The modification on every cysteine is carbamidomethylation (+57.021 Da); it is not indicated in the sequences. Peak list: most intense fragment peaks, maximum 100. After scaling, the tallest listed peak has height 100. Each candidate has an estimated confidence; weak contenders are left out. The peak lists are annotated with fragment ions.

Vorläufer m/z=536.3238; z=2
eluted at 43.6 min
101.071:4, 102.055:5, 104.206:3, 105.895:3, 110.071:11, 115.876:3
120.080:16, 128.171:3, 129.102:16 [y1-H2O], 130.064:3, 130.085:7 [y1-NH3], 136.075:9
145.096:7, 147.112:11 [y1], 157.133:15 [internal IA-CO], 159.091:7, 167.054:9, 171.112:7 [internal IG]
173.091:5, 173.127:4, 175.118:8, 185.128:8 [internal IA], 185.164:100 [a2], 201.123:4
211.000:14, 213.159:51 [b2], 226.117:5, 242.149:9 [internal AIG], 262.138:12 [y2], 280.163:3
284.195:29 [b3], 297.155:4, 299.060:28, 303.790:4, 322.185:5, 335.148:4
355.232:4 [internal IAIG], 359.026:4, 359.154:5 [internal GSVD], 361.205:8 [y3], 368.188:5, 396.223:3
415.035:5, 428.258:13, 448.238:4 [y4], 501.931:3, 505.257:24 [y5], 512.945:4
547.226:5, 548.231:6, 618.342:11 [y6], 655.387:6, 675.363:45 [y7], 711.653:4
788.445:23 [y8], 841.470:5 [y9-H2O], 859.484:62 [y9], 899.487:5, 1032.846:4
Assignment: VIAIGIGSVDK (confidence 99%)
Mods: none | Theoretical neutral mass: 1070.6336 Da | Error: -0.5 ppm | Intensity explained: 66% | Order not fixed by the main ion series: V1-I2

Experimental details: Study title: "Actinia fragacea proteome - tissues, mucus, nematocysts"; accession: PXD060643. Sample: Actinia fragacea. Conditions of this sample: extract: SDT buffer protein extract, trypsin digest. Protein digestion was performed with trypsin. Fragmentation by HCD; spectra measured on Q Exactive HF.